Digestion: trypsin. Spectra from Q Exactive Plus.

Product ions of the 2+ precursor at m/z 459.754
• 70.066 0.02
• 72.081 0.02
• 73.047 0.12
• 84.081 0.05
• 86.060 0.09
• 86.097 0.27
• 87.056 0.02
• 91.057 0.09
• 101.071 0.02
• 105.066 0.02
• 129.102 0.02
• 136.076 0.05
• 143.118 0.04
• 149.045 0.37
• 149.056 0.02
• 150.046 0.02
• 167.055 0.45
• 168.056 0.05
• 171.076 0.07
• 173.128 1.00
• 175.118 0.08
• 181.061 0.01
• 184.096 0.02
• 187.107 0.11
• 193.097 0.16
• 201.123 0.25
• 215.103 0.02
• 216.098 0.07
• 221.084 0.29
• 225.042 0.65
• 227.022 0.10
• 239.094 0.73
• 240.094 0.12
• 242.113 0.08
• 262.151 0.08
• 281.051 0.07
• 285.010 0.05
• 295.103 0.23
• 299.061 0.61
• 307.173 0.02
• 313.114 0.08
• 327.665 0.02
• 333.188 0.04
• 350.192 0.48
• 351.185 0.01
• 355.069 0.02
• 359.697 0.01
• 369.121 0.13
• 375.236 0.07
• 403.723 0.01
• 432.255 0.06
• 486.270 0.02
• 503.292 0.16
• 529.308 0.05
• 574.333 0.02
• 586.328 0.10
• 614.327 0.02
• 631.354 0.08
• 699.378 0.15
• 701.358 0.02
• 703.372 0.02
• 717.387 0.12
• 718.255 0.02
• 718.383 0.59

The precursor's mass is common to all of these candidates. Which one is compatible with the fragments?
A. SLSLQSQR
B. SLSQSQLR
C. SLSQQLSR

Candidate C.

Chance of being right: 99%
Fragment ions:
imm(L/I)	86.097
imm(Q)	101.071
a(2)	173.128
y(1)	175.118
b(2)	201.123
y(2)	262.151
y(5)-H2O^2+	307.173
y(6)-NH3^2+	351.185
y(6)^2+	359.697
y(3)	375.236
y(4)-NH3	486.270
y(4)	503.292
y(5)-NH3	614.327
y(5)	631.354
y(6)-NH3	701.358
y(6)	718.383